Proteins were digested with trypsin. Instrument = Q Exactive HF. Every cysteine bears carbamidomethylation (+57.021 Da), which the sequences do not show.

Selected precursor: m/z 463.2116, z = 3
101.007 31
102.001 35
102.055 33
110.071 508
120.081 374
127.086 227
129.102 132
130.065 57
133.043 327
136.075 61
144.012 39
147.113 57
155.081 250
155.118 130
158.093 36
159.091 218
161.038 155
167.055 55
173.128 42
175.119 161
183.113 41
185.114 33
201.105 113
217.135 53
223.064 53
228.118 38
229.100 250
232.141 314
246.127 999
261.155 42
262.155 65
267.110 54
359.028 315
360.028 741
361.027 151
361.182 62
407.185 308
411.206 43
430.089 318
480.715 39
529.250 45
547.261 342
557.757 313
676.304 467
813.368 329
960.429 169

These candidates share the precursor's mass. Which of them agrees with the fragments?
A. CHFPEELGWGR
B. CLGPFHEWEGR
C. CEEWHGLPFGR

B fits best.

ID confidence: 99%
Assigned peaks: Imm-E 102.055, Imm-H 110.071, Imm-F 120.081, int. GP-CO 127.086, a1 133.043, int. GP 155.081, y1-NH3 158.093, Imm-W 159.091, y1 175.119, y2 232.141, a2 246.127, int. HE 267.110, y3 361.182, y6²⁺ 407.185, y7²⁺ 480.715, y8²⁺ 529.250, y4 547.261, y9²⁺ 557.757, y5 676.304, y6 813.368, y7 960.429